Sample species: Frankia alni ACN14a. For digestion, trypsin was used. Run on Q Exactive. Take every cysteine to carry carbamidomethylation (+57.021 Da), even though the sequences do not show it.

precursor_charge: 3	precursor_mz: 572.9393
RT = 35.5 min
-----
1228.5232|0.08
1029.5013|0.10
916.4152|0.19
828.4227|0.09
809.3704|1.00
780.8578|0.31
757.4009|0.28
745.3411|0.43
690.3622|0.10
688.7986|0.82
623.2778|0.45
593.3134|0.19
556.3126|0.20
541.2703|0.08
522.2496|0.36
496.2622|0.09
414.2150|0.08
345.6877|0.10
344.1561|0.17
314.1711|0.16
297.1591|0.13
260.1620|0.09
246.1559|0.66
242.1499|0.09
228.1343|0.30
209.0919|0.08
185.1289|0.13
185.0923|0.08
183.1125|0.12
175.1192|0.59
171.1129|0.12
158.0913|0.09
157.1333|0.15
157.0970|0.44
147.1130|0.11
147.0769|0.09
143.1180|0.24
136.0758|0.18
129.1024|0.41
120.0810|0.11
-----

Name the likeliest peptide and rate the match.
{"VGALMSDSERGEFYR": 0.99}

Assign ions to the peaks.
175.1192 -> y1, 414.2150 -> y6++, 522.2496 -> y8++, 623.2778 -> y10++, 688.7986 -> y11++, 745.3411 -> y12++, 780.8578 -> y13++, 809.3704 -> y14++, 157.0970 -> b2, 228.1343 -> b3, 158.0913 -> y1-NH3, 1228.5232 -> y10-NH3, 129.1024 -> a2, 157.1333 -> internal AL-CO, 185.1289 -> internal AL, 242.1499 -> internal GAL, 120.0810 -> imm F, 136.0758 -> imm Y